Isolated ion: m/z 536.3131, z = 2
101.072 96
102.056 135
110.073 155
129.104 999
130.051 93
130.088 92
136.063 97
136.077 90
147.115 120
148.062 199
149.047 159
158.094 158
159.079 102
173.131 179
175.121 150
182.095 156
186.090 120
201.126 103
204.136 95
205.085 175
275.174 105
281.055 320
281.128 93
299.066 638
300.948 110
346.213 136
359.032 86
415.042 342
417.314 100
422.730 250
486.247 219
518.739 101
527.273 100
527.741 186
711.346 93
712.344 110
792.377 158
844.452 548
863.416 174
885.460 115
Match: KVPTEIEQK 0.90
Modified residues: none; Molecular formula: C47H82N12O16; Calculated monoisotopic mass: 1070.5972 Da; Intensity explained: 18%; Bonds covered: 3 of 8; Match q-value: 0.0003; Order not fixed by the main ion series: K1-V2, P3-E7
Peaks accounted for: {"y1": 147.115, "y2": 275.174, "y7": 844.452, "y7++": 422.730, "y1-NH3": 130.088, "Imm-Q": 101.072, "Imm-E": 102.056}

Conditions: Sample conditions: material: bacterial cells; medium: meat simulation medium; time: exponential growth phase. Proteins were digested with trypsin. Mass spectrometer: Q Exactive HF-X. Fragmentation method: HCD.